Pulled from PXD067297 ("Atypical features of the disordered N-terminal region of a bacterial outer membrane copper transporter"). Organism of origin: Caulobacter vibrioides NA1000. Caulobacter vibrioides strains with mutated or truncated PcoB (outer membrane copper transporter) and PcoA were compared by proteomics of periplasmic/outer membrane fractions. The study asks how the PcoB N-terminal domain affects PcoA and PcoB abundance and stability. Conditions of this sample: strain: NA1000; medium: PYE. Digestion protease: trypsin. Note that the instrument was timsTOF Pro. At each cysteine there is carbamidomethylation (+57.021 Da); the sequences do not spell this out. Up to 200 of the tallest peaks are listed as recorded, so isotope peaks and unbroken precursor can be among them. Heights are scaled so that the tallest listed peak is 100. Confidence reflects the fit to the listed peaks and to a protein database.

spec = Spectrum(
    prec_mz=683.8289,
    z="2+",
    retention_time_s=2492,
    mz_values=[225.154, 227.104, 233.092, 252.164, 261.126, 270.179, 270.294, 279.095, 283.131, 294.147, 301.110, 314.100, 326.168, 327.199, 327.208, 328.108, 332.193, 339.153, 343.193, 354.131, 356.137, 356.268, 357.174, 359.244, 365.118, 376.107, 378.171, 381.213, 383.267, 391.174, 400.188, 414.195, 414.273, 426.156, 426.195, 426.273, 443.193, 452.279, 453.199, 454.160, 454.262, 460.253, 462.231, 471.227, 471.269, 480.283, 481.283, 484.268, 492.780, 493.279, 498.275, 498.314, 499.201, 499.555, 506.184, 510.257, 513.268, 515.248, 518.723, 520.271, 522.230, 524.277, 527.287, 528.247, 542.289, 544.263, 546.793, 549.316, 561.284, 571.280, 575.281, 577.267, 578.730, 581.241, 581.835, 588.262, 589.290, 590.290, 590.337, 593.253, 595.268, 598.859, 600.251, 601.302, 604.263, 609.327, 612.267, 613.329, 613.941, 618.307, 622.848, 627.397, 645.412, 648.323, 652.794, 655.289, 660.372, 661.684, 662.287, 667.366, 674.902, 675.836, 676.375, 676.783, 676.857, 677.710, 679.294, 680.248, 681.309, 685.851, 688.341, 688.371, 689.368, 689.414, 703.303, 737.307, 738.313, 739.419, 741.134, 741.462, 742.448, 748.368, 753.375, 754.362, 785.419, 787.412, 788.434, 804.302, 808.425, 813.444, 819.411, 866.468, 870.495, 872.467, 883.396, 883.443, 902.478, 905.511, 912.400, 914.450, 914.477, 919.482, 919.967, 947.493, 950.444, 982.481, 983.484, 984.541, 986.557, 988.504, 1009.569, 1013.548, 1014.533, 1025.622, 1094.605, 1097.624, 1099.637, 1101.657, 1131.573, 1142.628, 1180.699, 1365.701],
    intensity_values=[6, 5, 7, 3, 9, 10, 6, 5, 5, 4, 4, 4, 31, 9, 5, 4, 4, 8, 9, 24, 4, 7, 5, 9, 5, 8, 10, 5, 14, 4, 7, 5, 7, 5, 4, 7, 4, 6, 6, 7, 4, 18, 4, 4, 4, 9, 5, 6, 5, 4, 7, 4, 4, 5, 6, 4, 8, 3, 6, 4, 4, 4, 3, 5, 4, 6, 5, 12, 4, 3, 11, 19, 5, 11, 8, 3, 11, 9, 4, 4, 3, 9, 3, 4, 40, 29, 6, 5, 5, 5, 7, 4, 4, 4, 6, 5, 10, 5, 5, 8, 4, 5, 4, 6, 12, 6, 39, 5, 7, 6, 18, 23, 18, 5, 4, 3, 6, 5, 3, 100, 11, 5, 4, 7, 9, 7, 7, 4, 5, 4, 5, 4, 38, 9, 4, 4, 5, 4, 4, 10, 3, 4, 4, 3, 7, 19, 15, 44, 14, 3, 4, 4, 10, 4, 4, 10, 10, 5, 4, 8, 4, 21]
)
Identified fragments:
332.193 → b3
354.131 → y3
453.199 → y4
460.253 → b4
571.280 → b5-H2O
589.290 → b5
660.372 → a6
679.294 → y6
688.371 → b6
689.368 → b6+i
785.419 → b7
914.450 → b8
1013.548 → b9
Call: LFAQEVPEVYDG (confidence 0.80); something unlisted (confidence 0.20)
Measured neutral mass: 1365.643 Da